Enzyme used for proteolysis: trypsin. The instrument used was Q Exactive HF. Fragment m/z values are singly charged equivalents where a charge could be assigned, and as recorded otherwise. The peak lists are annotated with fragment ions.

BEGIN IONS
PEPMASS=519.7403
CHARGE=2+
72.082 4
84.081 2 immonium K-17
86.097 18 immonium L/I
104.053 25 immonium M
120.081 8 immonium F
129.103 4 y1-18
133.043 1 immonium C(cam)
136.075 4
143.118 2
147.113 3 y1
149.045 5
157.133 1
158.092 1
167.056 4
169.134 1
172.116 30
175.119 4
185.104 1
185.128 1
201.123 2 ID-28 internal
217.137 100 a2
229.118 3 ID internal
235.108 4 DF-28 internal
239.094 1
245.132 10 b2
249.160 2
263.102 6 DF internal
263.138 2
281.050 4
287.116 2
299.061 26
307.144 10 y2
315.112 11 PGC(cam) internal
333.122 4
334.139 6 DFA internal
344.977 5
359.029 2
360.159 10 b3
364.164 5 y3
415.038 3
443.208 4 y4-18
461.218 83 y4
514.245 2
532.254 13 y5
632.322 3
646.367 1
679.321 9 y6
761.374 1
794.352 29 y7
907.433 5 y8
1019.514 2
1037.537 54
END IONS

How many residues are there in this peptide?
Peptide length = 9 residues.

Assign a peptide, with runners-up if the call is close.
1. MIDFAPGC(cam)K	almost certain, 99%

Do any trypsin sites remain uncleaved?
None.

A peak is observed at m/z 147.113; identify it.
That peak, m/z 147.113, is y1: the last residue (K), charge 1+.

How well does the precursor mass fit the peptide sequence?
Expected m/z 519.7410; deviation -1.3 ppm.

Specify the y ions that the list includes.
y1, y2, y3, y4, y5, y6, y7 and y8.